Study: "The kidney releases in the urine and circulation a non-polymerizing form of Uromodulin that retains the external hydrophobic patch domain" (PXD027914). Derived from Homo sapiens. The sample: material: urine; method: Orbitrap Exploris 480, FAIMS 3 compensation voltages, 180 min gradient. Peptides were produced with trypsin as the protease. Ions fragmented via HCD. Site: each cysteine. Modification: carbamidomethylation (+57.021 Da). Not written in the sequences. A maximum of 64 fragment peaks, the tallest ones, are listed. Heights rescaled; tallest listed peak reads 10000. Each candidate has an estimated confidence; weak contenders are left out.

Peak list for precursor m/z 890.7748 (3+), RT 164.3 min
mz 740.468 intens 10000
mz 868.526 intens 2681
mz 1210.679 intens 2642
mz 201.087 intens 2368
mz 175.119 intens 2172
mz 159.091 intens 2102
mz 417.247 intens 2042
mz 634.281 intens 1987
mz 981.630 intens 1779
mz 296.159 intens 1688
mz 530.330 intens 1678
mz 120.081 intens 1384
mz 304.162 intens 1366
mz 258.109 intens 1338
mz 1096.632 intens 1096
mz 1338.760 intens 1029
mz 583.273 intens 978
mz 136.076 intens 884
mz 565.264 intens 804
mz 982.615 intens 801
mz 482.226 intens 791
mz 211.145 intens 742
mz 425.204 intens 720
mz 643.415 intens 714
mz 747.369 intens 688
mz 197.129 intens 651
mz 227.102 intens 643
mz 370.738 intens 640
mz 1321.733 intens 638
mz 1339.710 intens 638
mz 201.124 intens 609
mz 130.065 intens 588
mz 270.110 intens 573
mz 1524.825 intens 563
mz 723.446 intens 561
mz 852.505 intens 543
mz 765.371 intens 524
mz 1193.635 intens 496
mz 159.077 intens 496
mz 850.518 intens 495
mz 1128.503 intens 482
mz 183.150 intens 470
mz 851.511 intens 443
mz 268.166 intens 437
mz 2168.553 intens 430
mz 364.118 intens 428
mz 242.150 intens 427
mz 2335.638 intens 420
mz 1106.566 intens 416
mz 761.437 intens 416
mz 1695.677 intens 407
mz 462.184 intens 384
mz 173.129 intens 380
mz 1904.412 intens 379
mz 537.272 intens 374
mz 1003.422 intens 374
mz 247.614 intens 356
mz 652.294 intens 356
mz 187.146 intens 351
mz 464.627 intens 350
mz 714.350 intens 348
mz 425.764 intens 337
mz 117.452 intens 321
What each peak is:
mz,ion
175.119,y1
304.162,y2
417.247,y3
530.330,y4
643.415,y5
740.468,y6
370.738,y6^2
868.526,y7
1096.632,y9
1210.679,y10
1524.825,y12
296.159,b3
425.204,b4
482.226,b5
583.273,b6
723.446,y6-NH3
850.518,y7-H2O
425.764,y7-H2O^2
565.264,b6-H2O
652.294,b7-H2O
765.371,b8-H2O
197.129,a2
268.166,a3
159.077,internal-GT
173.129,internal-SI-CO
183.150,internal-PL-CO
201.087,internal-AE
201.124,internal-SI
211.145,internal-PL
242.150,internal-LQ
258.109,internal-AEG
364.118,internal-SEM[Oxidation]
462.184,internal-M[Oxidation]WQ
159.091,imm. W
Likeliest peptide: [Gln->pyro-Glu]-QIAEGTSISEM[Oxidation]WQNDLQPLLIER
Probability correct: 0.99
Calculated mass: 2669.3007 Da
Precursor mass error: +0.7 ppm
Explained intensity: 70%
Bonds covered: 14 of 22
Organism: Homo sapiens
Residues whose order the peaks leave open: Q1-A3, S7-M11, W12-Q13, D15-L16